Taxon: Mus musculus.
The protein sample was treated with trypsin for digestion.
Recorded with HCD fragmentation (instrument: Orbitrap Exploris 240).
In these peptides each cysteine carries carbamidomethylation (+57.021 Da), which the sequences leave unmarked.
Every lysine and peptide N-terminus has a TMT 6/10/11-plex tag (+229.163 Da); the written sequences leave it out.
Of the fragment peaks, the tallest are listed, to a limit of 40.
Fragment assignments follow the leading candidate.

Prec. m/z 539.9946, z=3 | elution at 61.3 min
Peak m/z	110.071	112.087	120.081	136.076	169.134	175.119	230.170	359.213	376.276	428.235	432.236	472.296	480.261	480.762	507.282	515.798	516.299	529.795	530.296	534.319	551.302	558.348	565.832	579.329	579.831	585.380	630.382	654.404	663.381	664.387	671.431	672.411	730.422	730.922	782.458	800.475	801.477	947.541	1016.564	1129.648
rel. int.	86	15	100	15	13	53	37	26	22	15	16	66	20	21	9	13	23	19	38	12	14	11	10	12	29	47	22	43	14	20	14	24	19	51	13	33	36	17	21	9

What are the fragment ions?
175.119 = y1 | 558.348 = y4 | 671.431 = y5 | 630.382 = y10^2 | 359.213 = b1 | 472.296 = b2 | 585.380 = b3 | 672.411 = b4 | 800.475 = b5 | 947.541 = b6 | 428.235 = y3-NH3 | 801.477 = y6-NH3 | 1016.564 = y8-NH3 | 1129.648 = y9-NH3 | 654.404 = b4-H2O | 782.458 = b5-H2O | 534.319 = precursor-NH3^3 | 112.087 = R-NH3 immonium | 120.081 = F immonium | 230.170 = whole tag

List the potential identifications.
ELISQFLLNRR [near certain, 99%]

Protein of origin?
Alpha-1-antitrypsin 1-4 (Serpina1d, Q00897), residues 288 to 298.

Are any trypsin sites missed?
1; cleavage was missed after R10.

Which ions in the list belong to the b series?
b1, b2, b3, b4, b5 and b6.

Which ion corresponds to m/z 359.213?
The peak at m/z 359.213 is assigned to b1, which represents the first residue (E), charge 1+.